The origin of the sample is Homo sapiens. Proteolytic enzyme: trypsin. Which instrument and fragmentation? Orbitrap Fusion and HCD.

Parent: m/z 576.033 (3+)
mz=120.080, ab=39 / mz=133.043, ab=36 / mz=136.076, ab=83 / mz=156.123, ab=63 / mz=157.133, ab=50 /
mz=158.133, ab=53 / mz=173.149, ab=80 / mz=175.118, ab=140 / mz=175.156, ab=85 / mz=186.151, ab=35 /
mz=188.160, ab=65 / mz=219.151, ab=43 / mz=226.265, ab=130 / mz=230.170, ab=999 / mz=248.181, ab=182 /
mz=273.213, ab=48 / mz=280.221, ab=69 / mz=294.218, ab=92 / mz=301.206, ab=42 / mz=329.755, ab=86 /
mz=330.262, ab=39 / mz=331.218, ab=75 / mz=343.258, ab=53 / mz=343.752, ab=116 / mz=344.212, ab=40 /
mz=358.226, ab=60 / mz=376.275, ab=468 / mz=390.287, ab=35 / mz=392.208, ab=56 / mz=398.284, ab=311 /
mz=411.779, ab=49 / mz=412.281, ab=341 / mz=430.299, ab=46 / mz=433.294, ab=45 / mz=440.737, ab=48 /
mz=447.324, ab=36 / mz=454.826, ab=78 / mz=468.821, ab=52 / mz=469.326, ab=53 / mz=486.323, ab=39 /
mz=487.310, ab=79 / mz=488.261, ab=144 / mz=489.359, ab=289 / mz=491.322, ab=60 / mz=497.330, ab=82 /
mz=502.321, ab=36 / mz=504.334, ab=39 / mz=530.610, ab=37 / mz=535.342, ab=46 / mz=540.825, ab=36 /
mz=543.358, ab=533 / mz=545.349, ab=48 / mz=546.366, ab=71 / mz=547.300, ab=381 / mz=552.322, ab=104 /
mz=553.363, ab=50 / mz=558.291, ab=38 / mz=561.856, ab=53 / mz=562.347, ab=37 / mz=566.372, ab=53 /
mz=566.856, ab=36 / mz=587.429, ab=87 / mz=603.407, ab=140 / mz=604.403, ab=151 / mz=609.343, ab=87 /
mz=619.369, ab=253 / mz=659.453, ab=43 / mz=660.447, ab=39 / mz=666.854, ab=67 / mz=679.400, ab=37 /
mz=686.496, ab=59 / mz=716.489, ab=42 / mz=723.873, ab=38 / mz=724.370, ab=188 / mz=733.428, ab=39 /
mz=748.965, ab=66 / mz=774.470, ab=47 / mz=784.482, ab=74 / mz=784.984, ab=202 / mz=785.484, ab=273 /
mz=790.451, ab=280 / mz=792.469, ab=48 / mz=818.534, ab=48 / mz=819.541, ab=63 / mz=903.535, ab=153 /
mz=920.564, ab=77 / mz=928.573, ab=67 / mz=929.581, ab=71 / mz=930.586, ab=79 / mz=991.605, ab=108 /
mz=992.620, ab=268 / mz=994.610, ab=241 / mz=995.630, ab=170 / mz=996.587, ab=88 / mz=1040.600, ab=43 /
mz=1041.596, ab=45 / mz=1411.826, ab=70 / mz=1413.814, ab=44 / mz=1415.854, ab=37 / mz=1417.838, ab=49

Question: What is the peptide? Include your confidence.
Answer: [+229.1629]-K[+229.1629]VHLGEDLK[+229.1629]
P(correct): 0.99
Other contenders: none

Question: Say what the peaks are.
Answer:
230.170  cleaved tag
294.218  b1++
343.752  b2++
376.275  y1
412.281  b3++
468.821  b4++
469.326  b4++ M+1
489.359  y2
497.330  b5++
561.856  b6++
587.429  b1
619.369  b7++
686.496  b2
733.428  y4
790.451  y5
903.535  y6
1040.600  y7
1041.596  y7 M+1

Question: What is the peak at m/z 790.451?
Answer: mz=790.451; ion=y5; description=the last 5 residues (GEDLK), charge 1+

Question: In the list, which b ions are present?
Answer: b1, b2, b3, b4, b5, b6 and b7.

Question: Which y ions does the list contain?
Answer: y1, y2, y4, y5, y6 and y7.

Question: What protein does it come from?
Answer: Mitochondrial ubiquitin ligase activator of NFKB 1 (MUL1, Q969V5), residues 44 to 52.